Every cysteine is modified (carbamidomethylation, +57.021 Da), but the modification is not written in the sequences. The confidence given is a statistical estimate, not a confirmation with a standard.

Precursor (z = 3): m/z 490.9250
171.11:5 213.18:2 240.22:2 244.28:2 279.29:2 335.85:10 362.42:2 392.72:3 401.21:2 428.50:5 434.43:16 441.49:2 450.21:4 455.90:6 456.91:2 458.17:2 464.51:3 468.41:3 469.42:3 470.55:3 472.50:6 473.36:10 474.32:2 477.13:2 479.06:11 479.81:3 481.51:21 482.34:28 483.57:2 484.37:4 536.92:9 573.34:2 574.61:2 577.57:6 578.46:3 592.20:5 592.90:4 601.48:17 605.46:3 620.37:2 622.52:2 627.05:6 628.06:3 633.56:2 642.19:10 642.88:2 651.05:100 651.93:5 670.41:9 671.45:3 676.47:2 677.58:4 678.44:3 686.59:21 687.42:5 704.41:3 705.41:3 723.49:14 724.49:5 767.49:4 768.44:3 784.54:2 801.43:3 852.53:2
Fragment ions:
m/z 244.28: y(2) +PK
m/z 573.34: y(5) +SEL
m/z 670.41: y(6) +P
m/z 784.54: y(7) +N
m/z 536.92: y(9)^2 +CK
m/z 601.48: y(10)^2 +E
m/z 651.05: y(11)^2 +V
m/z 434.43: y(11)^3
m/z 686.59: y(12)^2 +A
m/z 171.11: b(2) +VA
m/z 801.43: b(7)
m/z 642.19: y(11)-H2O^2 or y(11)-NH3^2
m/z 671.45: y(6) M+1
Assignment: VAVECKNPSELPK
Confidence in the match: 0.99
Precursor mass error: -1.1 ppm
Explained intensity: 45%
Cleavages seen: 8 of 12
Precursor neutral mass: 1469.753 Da

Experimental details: Material from Magallana gigas was analysed. Sample conditions: material: gill mitochondria; extract: phosphoprotein-enriched mitochondrial proteins. Proteins were subjected to digestion with trypsin. Fragment masses are of low resolution, good to about 0.5 m/z.